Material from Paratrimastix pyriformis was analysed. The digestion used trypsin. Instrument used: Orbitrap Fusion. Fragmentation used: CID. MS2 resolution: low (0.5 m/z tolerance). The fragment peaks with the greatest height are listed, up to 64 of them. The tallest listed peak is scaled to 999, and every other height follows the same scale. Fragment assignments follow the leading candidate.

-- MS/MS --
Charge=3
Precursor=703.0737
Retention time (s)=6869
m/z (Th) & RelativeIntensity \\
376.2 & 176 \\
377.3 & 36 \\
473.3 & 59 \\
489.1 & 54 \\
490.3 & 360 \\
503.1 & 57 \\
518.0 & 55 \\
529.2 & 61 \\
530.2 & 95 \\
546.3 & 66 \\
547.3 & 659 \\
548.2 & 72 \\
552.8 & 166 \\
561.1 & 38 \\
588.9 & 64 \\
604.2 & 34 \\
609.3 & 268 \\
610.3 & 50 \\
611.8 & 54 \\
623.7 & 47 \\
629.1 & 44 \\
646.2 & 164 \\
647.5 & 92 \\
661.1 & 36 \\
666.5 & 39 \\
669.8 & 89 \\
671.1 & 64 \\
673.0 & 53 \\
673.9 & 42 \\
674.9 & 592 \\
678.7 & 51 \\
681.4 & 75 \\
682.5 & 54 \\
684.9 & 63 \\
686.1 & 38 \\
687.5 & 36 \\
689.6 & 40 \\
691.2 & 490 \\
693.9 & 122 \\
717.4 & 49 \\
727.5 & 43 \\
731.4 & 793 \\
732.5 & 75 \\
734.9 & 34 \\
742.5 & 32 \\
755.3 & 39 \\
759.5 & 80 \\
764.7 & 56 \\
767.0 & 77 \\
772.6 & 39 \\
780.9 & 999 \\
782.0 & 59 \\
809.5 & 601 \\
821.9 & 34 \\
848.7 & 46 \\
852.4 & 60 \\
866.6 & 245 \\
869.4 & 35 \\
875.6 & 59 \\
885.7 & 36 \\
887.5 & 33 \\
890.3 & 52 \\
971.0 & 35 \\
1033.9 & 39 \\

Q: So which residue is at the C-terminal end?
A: K = lysine.

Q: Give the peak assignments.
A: 376.2 (y1), 490.3 (y2), 547.3 (y3), 646.2 (y4), 759.5 (y5), 681.4 (b4), 552.8 (b8++), 609.3 (b9++), 674.9 (b10++), 731.4 (b11++), 780.9 (b12++), 809.5 (b13++), 473.3 (y2-NH3), 530.2 (y3-NH3), 742.5 (y5-NH3), 866.6 (b14++ or y14-H2O++), 377.3 (y1 isotope)

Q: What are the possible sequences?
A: (+229.16)-QHADPNIVIMLVGNK(+229.16) 99%

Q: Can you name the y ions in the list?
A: y1, y2, y3, y4 and y5.

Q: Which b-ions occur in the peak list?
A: b4, b8, b9, b10, b11, b12 and b13.

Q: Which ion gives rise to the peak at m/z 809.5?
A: The peak at m/z 809.5 belongs to b13++, i.e. the first 13 residues (QHADPNIVIMLVG), charge 2+.

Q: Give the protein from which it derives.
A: Ras-related protein Rab-11B (PAPYR_5831, A0ABQ8UGR0), residues 112 to 126.